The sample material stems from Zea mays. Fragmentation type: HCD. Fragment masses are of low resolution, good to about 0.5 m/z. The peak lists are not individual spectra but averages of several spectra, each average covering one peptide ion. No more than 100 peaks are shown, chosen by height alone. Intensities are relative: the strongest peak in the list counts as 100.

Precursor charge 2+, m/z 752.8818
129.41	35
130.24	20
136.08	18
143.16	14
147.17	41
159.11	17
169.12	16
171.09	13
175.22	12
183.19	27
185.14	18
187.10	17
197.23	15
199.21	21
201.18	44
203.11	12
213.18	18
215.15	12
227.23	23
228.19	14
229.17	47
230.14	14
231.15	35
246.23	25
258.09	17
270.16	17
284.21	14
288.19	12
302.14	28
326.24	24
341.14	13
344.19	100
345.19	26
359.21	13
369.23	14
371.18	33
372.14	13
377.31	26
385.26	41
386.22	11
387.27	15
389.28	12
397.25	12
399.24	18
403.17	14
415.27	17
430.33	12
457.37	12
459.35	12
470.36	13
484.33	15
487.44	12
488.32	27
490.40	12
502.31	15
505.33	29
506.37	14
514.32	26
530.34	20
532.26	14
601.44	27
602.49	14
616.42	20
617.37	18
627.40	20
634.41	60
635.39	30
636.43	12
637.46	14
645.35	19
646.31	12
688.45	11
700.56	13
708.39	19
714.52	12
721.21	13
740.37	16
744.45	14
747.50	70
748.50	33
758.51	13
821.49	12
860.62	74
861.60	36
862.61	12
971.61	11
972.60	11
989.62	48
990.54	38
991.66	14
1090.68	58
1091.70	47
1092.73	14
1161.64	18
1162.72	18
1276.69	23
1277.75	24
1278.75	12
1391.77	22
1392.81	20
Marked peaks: y1 +K 147.17, y2 +V 246.23, y3 +M 377.31, y4 +Q 505.33, y5 +E 634.41, y6 +I 747.50, y7 +L 860.62, y8 +E 989.62, y9 +T 1090.68, y10 +A 1161.64, y11 +D 1276.69, y12 +D 1391.77, b2 +ID 229.17, b3 +D 344.19, b4 +A 415.27, b6 +TE 645.35, b7 +L 758.51, y5-H2O 616.42, y8-H2O 971.61, b3-H2O 326.24, b4-H2O 397.25, b6-H2O 627.40, b7-H2O 740.37, a2 201.18, a4 387.27, a5 or y4-NH3 488.32, y5 M+1 635.39, y6 M+1 748.50, y7 M+1 861.60, y8 M+1 990.54, y9 M+1 1091.70, y12 M+1 1392.81
Ranking:
1. IDDATELIEQMVK, probability 99%
Modifications: none; Theoretical neutral mass: 1503.7491 Da; Order taken from the database: none